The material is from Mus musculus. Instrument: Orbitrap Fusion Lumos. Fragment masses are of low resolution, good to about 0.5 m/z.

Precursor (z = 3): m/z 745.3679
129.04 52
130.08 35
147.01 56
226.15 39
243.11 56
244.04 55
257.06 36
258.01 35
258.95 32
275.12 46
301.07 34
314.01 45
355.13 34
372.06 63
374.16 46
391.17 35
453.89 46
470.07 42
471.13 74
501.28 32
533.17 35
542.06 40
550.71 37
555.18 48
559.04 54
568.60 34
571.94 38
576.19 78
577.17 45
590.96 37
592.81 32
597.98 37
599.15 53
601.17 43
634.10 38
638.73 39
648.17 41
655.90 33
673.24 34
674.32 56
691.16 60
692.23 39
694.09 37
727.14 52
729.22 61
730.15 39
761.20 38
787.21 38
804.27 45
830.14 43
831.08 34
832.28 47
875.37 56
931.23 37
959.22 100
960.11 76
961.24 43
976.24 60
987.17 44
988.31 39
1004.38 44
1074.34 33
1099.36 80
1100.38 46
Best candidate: [Acetyl]-QEGKDT[Phospho]TALMAHVEDLIIK
Probability correct: 35%
Other possibilities: QVHKS[Phospho]SPAWKELQMMPQK isolated at M+1 - 15%; [Acetyl]-QEGKDTT[Phospho]ALMAHVEDLIIK - 15%
Neutral mass: 2233.082 Da
Peak labels (top candidate):
147.01 → y1
599.15 → b10++